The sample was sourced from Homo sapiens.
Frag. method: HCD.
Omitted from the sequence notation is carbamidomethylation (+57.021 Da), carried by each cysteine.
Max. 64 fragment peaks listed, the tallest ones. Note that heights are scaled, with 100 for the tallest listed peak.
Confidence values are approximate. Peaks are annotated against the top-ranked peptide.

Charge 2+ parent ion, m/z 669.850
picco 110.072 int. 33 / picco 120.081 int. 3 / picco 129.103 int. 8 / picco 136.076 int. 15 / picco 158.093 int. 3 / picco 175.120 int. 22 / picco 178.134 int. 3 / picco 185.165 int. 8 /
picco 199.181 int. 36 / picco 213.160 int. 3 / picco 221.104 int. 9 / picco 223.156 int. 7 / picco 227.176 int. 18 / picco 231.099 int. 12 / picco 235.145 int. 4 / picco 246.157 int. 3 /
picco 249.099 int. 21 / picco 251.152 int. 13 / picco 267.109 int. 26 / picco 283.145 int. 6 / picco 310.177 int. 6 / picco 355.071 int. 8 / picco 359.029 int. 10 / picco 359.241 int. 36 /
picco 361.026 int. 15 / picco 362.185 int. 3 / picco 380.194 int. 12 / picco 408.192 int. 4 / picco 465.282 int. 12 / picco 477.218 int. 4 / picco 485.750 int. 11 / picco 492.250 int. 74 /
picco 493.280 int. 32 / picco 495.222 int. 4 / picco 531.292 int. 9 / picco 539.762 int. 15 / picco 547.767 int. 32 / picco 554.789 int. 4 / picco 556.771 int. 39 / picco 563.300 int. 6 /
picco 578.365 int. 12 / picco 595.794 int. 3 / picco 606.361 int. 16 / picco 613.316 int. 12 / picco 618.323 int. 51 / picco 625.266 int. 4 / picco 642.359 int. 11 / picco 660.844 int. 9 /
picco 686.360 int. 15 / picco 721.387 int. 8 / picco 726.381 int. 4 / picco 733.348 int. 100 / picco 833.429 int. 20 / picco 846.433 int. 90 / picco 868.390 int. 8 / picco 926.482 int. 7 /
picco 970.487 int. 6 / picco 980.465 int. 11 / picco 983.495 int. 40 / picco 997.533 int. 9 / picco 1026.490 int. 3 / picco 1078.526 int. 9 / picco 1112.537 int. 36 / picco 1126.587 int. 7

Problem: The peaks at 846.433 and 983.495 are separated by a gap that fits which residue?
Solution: That is a gap of 137.062, so it matches histidine (H) (residue mass 137.059).

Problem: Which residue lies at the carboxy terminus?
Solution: Arginine [R].

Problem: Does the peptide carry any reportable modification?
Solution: No, none.

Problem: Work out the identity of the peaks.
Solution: 175.120 [y1], 246.157 [y2], 359.241 [y3], 531.292 [y5], 618.323 [y6], 733.348 [y7], 846.433 [y8], 983.495 [y9], 492.250 [y9^2], 1112.537 [y10], 556.771 [y10^2], 613.316 [y11^2], 227.176 [b2], 493.280 [b4], 606.361 [b5], 721.387 [b6], 980.465 [b9], 158.093 [y1-NH3], 547.767 [y10-H2O^2], 199.181 [a2], 465.282 [a4], 578.365 [a5], 660.844 [precursor-H2O^2], 223.156 [int. HL-CO], 249.099 [int. EH-H2O], 251.152 [int. HL], 267.109 [int. EH], 362.185 [int. IEH-H2O], 380.194 [int. IEH], 495.222 [int. EHLD], 110.072 [immonium H]

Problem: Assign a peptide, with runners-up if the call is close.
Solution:
1. LIEHLDSGDLAR (prob. 0.90)

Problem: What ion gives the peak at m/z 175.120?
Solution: m/z 175.120, ion y1, the last residue (R), charge 1+.

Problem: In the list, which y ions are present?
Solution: y1, y2, y3, y5, y6, y7, y8, y9, y10 and y11.